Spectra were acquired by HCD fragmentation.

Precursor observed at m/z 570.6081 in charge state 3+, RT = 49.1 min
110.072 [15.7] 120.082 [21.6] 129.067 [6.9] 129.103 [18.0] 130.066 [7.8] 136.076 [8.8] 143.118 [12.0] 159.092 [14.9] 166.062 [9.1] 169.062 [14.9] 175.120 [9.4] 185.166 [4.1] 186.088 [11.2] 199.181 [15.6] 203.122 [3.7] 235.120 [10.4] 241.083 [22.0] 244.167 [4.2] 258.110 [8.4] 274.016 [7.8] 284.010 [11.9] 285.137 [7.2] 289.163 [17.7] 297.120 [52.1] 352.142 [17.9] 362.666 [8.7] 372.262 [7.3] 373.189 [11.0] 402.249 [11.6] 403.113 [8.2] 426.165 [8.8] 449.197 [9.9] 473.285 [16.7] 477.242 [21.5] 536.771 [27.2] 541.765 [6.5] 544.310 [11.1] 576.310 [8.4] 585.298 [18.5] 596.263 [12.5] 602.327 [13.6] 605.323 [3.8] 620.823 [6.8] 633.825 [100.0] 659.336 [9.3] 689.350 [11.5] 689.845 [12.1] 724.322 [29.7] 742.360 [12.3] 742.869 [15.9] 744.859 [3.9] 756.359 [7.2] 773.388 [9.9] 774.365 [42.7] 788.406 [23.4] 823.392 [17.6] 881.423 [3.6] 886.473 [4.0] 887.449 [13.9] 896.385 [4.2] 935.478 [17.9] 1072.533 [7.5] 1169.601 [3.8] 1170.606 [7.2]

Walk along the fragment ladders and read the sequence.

Precursor neutral mass is 1708.802 Da (m/z 570.6081, charge state 3+).

y series read C-terminus first; origin at water plus a proton (19.018):
y1 175.120: +156.102 = R
y? 289.163: +114.043 = tentatively N, or G + G
y? 402.249: +113.086 = L/I
y? 473.285: +71.036 = A
y? 602.327: +129.042 = E
y? 788.406: +186.079 = W
y? 935.478: +147.072 = F
y? 1072.533: +137.055 = H
y? 1169.601: +97.068 = P
From: last y ion; to: whole peptide (MH+); difference: 540.21 = an open gap

What the steps support is <540.21>PHFWEAL<114.043>R; they leave the rest open. Any L could be I.

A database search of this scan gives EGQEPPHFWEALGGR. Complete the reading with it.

EGQEP accounts for the 540.21 gap (calc. 540.218).
GG accounts for the 114.043 gap (calc. 114.043).
The whole peptide comes to 1708.796 Da, against 1708.802 measured.

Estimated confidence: 0.99
Fragment assignments: 175.12: y1, 289.16: y3, 402.25: y4, 473.29: y5, 602.33: y6, 788.41: y7, 935.48: y8, 1072.53: y9, 536.77: y9(2+), 1169.60: y10, 585.30: y10(2+), 633.83: y11(2+), 169.06: b2-H2O, 297.12: b3-H2O, 426.17: b4-H2O, 186.09: int(GQ), 235.12: int(PH), 258.11: int(QE), 285.14: int(HF), 110.07: imm. H, 120.08: imm. F, 159.09: imm. W